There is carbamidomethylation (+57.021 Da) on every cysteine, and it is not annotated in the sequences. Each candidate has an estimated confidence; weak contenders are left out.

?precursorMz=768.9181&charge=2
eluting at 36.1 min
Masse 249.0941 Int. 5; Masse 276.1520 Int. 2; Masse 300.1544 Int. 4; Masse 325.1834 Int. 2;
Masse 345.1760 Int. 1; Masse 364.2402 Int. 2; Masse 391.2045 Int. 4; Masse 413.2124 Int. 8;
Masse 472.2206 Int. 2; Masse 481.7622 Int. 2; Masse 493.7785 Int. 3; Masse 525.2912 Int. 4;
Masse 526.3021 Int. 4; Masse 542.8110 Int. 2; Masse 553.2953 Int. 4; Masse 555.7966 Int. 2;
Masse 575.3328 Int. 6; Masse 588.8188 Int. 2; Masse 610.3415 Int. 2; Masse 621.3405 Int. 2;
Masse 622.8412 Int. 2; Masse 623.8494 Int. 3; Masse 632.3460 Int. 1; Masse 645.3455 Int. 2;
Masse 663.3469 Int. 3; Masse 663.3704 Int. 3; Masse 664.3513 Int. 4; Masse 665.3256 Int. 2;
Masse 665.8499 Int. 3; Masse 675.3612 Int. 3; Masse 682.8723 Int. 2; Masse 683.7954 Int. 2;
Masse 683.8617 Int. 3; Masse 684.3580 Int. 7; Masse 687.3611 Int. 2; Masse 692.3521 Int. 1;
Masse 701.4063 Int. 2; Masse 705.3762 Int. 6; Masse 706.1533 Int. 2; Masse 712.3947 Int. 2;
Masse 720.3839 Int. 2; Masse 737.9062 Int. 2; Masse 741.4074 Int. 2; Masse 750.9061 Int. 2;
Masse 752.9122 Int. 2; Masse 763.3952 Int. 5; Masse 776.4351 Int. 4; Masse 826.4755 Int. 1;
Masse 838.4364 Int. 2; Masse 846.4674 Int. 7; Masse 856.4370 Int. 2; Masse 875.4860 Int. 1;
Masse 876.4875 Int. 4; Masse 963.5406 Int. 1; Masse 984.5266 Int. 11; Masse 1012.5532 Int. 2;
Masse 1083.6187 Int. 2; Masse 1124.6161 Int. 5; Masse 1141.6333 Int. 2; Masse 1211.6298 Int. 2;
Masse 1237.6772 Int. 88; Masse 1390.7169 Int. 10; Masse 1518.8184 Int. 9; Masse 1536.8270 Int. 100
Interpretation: GLEPGVHAIHIHEK
Conf.: confident, 99%
Monoisotopic mass: 1535.8209 Da; Intensity explained: 66%; Bonds covered: 9 of 13; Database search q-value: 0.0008; Specificity: one end was not made by the enzyme; Residues whose order the peaks leave open: G1-L2, P4-V6, H7-A8
Annotated peaks:
y2: 276.1520
y3: 413.2124
y4: 526.3021
y5: 663.3469
y6: 776.4351
y8: 984.5266
y11: 1237.6772
y12++: 683.8617
b3: 300.1544
b6: 553.2953
b11: 1124.6161
b13: 1390.7169
y5-H2O: 645.3455
y11-H2O++: 610.3415
precursor: 1536.8270
internal PGVH: 391.2045

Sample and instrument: In terms of species, the sample is from Flavobacterium johnsoniae. The sample: medium: CYE medium. Digestion enzyme: trypsin. Acquisition instrument: timsTOF Pro.